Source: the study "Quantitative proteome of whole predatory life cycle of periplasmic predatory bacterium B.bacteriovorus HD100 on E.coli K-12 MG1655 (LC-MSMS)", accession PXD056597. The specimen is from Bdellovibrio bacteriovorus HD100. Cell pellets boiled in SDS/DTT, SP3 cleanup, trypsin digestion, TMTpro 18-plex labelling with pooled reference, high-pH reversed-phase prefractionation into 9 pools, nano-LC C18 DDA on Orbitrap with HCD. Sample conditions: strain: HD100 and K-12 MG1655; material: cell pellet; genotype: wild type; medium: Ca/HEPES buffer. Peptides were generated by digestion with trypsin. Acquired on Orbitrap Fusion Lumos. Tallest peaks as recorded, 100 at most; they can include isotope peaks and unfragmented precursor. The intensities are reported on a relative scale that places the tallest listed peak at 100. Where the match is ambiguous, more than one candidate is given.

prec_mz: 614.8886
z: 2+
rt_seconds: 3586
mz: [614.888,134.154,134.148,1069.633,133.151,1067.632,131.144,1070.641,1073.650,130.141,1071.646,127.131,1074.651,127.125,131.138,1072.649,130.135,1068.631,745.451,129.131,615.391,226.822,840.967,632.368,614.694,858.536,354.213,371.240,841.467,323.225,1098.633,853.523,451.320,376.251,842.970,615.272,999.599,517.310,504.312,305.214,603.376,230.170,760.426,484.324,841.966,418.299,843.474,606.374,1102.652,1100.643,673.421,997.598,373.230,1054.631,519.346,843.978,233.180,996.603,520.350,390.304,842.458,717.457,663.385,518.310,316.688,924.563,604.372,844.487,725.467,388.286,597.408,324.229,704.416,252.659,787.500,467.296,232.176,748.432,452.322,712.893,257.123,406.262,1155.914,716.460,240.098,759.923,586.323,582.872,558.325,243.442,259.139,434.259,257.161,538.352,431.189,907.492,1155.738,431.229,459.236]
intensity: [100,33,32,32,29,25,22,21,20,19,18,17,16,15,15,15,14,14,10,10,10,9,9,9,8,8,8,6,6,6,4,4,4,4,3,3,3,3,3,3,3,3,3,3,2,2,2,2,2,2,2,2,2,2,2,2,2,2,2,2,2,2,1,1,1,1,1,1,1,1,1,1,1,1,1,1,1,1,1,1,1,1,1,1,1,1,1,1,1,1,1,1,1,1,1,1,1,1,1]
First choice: [TMTpro]-AQQLLPVR, probability 0.99
Explained intensity: 57%; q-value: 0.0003; Protein: PilC bacterial type II secretion system protein (pilC, Q6MMW2); Organism: Bdellovibrio bacteriovorus; Order not fixed by the main ion series: P6-R8
Fragment assignments: 614.888 prec^2+, 134.154 reporter, 134.148 reporter, 133.151 reporter, 131.144 reporter, 130.141 reporter, 127.131 reporter, 127.125 reporter, 131.138 reporter, 130.135 reporter, 745.451 b4, 129.131 reporter, 615.391 prec^2+ 13C, 632.368 b3, 858.536 b5, 354.213 y3-NH3, 371.240 y3, 853.523 y7, 376.251 b1, 504.312 b2, 305.214 intact tag, 484.324 y4, 606.374 prec-NH3^2+, 717.457 a4, 604.372 a3, 725.467 y6, 597.408 y5, 324.229 internal-LLP, 467.296 y4-NH3, 257.161 y2-NH3